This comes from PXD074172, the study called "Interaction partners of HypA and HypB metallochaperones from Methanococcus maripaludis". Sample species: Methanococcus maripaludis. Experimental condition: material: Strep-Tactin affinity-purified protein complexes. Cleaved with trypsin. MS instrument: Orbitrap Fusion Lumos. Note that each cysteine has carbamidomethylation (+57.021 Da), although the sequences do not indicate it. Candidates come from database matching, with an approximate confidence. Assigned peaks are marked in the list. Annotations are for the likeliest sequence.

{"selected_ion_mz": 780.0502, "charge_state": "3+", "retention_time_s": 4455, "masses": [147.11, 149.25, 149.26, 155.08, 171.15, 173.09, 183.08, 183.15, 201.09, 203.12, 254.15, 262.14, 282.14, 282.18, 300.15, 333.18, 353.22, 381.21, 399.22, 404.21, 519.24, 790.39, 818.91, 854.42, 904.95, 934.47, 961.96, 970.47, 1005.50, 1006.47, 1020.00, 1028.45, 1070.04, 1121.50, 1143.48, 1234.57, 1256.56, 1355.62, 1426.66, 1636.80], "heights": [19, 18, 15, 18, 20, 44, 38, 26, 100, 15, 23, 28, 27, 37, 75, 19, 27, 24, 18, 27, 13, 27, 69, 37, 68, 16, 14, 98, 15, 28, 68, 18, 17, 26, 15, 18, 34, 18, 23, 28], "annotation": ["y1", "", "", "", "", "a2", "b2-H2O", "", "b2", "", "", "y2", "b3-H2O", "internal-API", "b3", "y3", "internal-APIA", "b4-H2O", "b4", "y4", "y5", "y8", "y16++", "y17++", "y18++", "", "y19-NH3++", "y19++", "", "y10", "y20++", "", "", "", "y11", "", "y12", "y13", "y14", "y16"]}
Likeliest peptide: EAVVMTAPIAVLDSEASLDAADK and a sodium ion in place of a proton (+21.982 Da), position not fixed by the fragments
Conf.: fairly high, 90%